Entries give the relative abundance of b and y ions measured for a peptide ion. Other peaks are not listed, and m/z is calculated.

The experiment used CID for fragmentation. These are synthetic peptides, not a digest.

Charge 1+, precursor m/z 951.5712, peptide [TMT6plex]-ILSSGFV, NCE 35
834.492 100.00 b6
687.424 56.98 b5
456.338 38.99 b2
543.370 36.01 b3
343.254 29.00 b1
630.402 28.00 b4
609.324 2.00 y6

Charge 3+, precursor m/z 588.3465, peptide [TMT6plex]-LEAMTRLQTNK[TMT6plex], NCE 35
646.371 100.00 y9²⁺
710.893 61.47 y10²⁺
472.297 36.45 b2
466.265 32.30 b6²⁺
674.374 31.25 b4
376.276 28.12 y1
490.319 25.00 y2
343.254 23.96 b1
832.509 22.91 y5
694.382 21.88 b10²⁺
543.334 19.79 b3
719.425 18.75 y4
610.853 13.54 y8²⁺
775.422 12.50 b5
545.333 9.38 y7²⁺
188.642 3.12 y1²⁺
494.809 3.12 y6²⁺
591.366 3.12 y3
360.216 2.08 y4²⁺
416.758 2.08 y5²⁺
637.360 2.08 b9²⁺
931.523 1.04 b6

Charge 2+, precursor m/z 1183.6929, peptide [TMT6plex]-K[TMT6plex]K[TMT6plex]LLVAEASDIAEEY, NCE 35
872.053 100.00 b10²⁺
1028.635 46.00 b13²⁺
1093.156 42.99 b14²⁺
928.595 37.99 b11²⁺
735.505 27.00 b7²⁺
964.113 25.00 b12²⁺
771.023 17.00 b8²⁺
897.384 15.00 y8
1269.922 11.00 b5
814.539 8.00 b9²⁺
1340.960 7.00 b6
587.428 6.00 b1
1057.770 5.00 b3
826.346 4.00 y7
1170.854 4.00 b4
1470.002 4.00 b7
944.686 3.00 b2
1541.039 3.00 b8
1628.071 2.00 b9
1026.426 1.00 y9
1743.098 1.00 b10
1779.958 1.00 y14
1856.182 1.00 b11

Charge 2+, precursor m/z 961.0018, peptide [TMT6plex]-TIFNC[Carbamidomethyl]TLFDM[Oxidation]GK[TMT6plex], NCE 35
1341.671 100.00 b9
580.333 43.04 y3
444.302 35.45 b2
1079.576 29.13 b7
591.370 22.79 b3
705.413 21.52 b4
1226.644 20.25 b8
842.428 18.98 y5
865.444 18.98 b5
1477.702 18.98 y10
331.218 16.46 b1
433.297 13.93 y2
695.360 12.66 y4
1330.633 12.66 y9
1056.560 11.40 y7
966.492 8.86 b6
1216.590 8.86 y8
376.276 6.33 y1
1590.786 5.06 y11
1488.706 3.80 b10
608.799 2.53 y8²⁺
1545.728 2.53 b11

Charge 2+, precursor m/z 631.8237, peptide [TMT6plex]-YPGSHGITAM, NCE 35
414.714 100.00 b6²⁺
471.256 85.89 b7²⁺
557.298 83.35 b9²⁺
521.780 58.98 b8²⁺
771.399 23.07 b5
941.504 16.66 b7
386.203 15.38 b5²⁺
393.234 11.54 b1
870.414 11.54 y9
547.308 6.41 b3
828.420 6.41 b6
322.143 3.85 y3
492.249 3.85 y5
634.340 2.56 b4
490.286 1.28 b2

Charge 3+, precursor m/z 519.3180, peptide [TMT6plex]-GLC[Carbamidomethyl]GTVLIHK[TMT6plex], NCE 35
376.276 100.00 y1
257.171 85.01 y2²⁺
817.444 77.98 b6
400.276 60.01 b2
626.419 56.98 y3
930.528 56.98 b7
590.839 37.01 b9²⁺
1043.612 32.01 b8
313.713 30.00 y3²⁺
718.376 23.00 b5
370.255 22.00 y4²⁺
739.503 18.99 y4
560.306 5.00 b3
419.789 4.00 y5²⁺
617.328 4.00 b4
498.824 3.00 y7²⁺
470.313 2.00 y6²⁺
635.381 2.00 y9²⁺
578.839 1.00 y8²⁺

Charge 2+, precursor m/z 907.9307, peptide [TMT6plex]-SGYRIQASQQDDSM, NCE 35
789.889 100.00 b12²⁺
732.376 50.98 b11²⁺
833.405 12.00 b13²⁺
674.862 6.00 b10²⁺
723.261 4.00 y6
934.531 4.00 b6
610.833 3.00 b9²⁺
693.388 3.00 b4
1005.568 3.00 b7
1220.658 3.00 b9
806.472 2.00 b5
1092.600 2.00 b8
1498.659 2.00 y13
546.804 1.00 b8²⁺
810.293 1.00 y7
881.331 1.00 y8
1278.574 1.00 y11

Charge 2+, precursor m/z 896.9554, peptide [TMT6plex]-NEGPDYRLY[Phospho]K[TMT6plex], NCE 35
742.357 100.00 b5
1051.554 81.01 y5
473.256 38.99 b2
1320.655 27.00 y8
888.491 23.00 y4
732.389 9.00 y3
725.352 8.00 y9²⁺
344.213 7.00 b1
376.276 7.00 y1
526.281 5.00 y5²⁺
1061.521 5.00 b7
530.277 4.00 b3
531.264 4.00 b7²⁺
619.305 4.00 y2
660.831 4.00 y8²⁺
1174.605 3.00 b8
1263.634 3.00 y7
1417.635 3.00 b9
627.330 2.00 b4
632.320 2.00 y7²⁺
905.420 2.00 b6
1166.581 2.00 y6
1449.698 2.00 y9
709.321 1.00 b9²⁺

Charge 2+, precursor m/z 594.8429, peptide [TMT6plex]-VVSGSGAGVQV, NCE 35
943.541 100.00 b9
473.272 51.67 y5
246.145 26.96 y2
844.473 26.96 b8
787.451 23.59 b7
572.361 17.98 b4
428.307 15.73 b2
659.393 7.86 b5
761.379 7.86 y9
402.235 6.74 y4
515.339 6.74 b3
530.293 5.62 y6
329.239 4.49 b1
716.414 4.49 b6
345.213 3.37 y3
674.347 3.37 y8
860.447 2.25 y10
617.325 1.12 y7